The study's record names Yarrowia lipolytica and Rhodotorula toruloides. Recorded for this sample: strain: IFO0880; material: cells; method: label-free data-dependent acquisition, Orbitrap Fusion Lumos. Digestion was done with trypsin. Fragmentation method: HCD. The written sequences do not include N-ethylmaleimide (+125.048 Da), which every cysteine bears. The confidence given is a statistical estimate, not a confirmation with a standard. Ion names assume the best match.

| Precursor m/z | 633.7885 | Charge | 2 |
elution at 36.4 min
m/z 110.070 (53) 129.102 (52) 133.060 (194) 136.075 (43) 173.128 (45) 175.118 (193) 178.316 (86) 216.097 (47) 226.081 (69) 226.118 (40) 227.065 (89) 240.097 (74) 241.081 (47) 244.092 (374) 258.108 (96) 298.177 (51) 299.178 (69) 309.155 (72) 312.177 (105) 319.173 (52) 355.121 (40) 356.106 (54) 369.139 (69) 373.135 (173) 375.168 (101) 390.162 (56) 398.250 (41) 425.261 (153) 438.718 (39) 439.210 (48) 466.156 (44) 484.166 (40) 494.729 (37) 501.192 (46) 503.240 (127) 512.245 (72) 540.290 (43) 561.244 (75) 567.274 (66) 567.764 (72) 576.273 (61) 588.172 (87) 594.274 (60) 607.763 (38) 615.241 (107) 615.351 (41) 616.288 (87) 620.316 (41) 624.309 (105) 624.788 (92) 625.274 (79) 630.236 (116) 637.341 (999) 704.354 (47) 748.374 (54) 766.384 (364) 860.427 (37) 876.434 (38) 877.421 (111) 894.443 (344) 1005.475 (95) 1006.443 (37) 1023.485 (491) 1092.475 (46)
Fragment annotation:
| m/z | ion |
|---|---|
| 110.07 | imm(H) |
| 175.12 | y1 |
| 216.10 | a2 |
| 226.08 | b2-H2O |
| 227.07 | b2-NH3 |
| 240.10 | int(QE-H2O) |
| 244.09 | b2 |
| 258.11 | int(QE) |
| 312.18 | y2 |
| 319.17 | y5^2 |
| 355.12 | b3-H2O |
| 356.11 | b3-NH3 |
| 373.14 | b3 |
| 425.26 | y3 |
| 438.72 | y7-H2O^2 |
| 439.21 | y7-NH3^2 |
| 484.17 | b4-NH3 |
| 501.19 | b4 |
| 503.24 | y8-H2O^2 |
| 512.25 | y8^2 |
| 540.29 | y4 |
| 567.27 | y9-H2O^2 |
| 567.76 | y9-NH3^2 |
| 576.27 | y9^2 |
| 620.32 | y5-NH3 |
| 624.79 | prec-H2O^2 |
| 625.27 | prec-NH3^2 |
| 630.24 | b5 |
| 637.34 | y5 |
| 748.37 | y6-H2O |
| 766.38 | y6 |
| 876.43 | y7-H2O |
| 877.42 | y7-NH3 |
| 894.44 | y7 |
| 1005.48 | y8-H2O |
| 1023.49 | y8 |
Best hit: DQEQEPDLHR 99%
Theoretical neutral mass: 1265.5636 Da
Error: -0.9 ppm
Explained intensity: 73%
Backbone bonds with an ion: 9 of 9
Measured neutral mass: 1265.562 Da
Cleavage: one end was not made by the enzyme